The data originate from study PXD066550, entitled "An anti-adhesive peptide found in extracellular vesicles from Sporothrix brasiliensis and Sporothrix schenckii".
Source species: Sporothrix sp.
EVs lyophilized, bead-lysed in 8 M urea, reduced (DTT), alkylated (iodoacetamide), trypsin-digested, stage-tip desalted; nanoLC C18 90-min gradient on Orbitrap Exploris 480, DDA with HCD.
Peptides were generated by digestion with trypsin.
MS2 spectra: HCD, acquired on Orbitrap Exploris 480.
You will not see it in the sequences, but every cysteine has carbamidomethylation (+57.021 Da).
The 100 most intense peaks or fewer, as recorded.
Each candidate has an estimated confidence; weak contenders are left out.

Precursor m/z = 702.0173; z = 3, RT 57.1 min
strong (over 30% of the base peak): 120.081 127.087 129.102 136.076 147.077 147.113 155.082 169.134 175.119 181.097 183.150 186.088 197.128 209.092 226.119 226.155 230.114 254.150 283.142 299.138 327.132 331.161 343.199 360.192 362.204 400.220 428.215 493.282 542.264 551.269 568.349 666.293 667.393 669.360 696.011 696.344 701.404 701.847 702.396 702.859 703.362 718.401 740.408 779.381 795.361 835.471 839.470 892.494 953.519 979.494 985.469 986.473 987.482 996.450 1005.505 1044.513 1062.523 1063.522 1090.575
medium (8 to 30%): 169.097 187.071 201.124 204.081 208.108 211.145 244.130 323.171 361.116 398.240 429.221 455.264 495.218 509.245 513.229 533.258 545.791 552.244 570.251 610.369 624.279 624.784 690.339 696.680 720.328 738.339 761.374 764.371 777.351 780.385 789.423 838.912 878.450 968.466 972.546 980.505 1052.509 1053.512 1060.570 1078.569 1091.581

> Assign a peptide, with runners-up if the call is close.
QPGQQDNFVHNVAVHASGAK (very strong)

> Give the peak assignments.
120.081: imm F
129.102: y1-H2O+
147.113: y1+
201.124: y2-NH3+
208.108: b2-H2O+
209.092: b2-NH3+
226.119: b2+
283.142: b3+
362.204: y4+
545.791: y11++
624.279: b11-H2O++
624.784: b11-H2O++ iso1
669.360: y7+
696.011: prec-H2O+++
696.344: prec-H2O+++ iso1
696.680: prec-H2O+++ iso2
740.408: y8+
838.912: y16-NH3++
839.470: y9+
953.519: y10+
979.494: y19-H2O++
996.450: b9-H2O+
1090.575: y11+
1091.581: y11+ iso1

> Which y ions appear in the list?
y1, y4, y7, y8, y9, y10 and y11.

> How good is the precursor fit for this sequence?
The m/z calculates to 702.0155, so the error is +2.6 ppm.

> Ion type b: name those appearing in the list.
b2 and b3.

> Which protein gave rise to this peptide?
Catalase (CAT1_1, A0ABP0BKH6, Sporothrix eucalyptigena), residues 459 to 478.